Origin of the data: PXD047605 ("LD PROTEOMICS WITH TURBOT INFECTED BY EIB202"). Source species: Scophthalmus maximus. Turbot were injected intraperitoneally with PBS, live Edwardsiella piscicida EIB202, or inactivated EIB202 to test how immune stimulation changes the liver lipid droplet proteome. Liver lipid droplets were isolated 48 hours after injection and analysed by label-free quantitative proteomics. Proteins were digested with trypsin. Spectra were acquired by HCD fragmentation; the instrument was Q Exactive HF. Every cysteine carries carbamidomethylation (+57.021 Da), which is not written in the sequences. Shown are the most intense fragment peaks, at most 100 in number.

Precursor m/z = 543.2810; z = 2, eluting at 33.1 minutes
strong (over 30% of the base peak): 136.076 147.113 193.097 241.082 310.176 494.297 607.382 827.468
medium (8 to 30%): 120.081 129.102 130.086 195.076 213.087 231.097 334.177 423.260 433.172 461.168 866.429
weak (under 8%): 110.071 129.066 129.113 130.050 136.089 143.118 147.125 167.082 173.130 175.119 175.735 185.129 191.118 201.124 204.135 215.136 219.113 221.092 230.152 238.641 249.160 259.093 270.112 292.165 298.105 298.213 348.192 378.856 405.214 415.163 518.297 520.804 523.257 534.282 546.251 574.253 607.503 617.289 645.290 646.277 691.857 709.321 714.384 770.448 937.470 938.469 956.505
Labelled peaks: y(1) +K at 147.113, y(2) +Y at 310.176, y(3) +L at 423.260, y(4) +A at 494.297, y(5) +L at 607.382, y(6) +Y at 770.448, y(7) +G at 827.468, y(8) +E at 956.505, b(2) +EE at 259.093, y(1)-H2O at 129.102, y(1)-NH3 at 130.086, y(2)-H2O at 292.165, b(2)-H2O at 241.082, b(3)-H2O at 298.105, b(4)-H2O at 461.168, b(5)-H2O at 574.253, b(6)-H2O at 645.290, a(2) at 231.097, int. LA at 185.129, int. GY-CO at 193.097, int. GY at 221.092, int. LAL at 298.213, int. GYL at 334.177, int. YLA at 348.192, int. GYLA at 405.214, Imm-Y at 136.076
Assignment: EEGYLALYK
Estimated confidence: confident, 99%
Modifications: none
Precursor mass error: +3.1 ppm
Matched intensity: 73%
Cleavages seen: 8 of 8
Observed mass: 1084.547 Da
Order not fixed by the main ion series: none